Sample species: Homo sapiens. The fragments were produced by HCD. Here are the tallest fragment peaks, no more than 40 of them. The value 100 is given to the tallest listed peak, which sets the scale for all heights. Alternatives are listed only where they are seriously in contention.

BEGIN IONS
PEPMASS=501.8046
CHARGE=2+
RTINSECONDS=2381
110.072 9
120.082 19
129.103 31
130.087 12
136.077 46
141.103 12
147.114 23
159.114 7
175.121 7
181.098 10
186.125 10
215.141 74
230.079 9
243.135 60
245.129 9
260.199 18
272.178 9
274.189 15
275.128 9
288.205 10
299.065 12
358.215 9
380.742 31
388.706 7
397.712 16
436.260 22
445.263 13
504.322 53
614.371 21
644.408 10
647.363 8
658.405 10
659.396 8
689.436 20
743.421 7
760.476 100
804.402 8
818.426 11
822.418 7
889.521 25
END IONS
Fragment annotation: 147.114 [y1 +K], 260.199 [y2 +I], 504.322 [y4 +PF], 689.436 [y6 +GK], 760.476 [y7 +A], 380.742 [y7^2+], 889.521 [y8 +E], 445.263 [y8^2+], 243.135 [b2 +LE], 743.421 [b7], 129.103 [y1-H2O], 130.087 [y1-NH3], 436.260 [y8-H2O^2+], 215.141 [a2], 186.125 [internal GK], 245.129 [internal PF], 358.215 [internal PFI], 120.082 [F immonium]
Call: LEAGKPFIK, secure
Formula: C48H79N11O12
Precursor error: +3.7 ppm
Explained intensity: 67%
Neutral mass: 1001.595 Da
Order taken from the database: G4-K5, P6-F7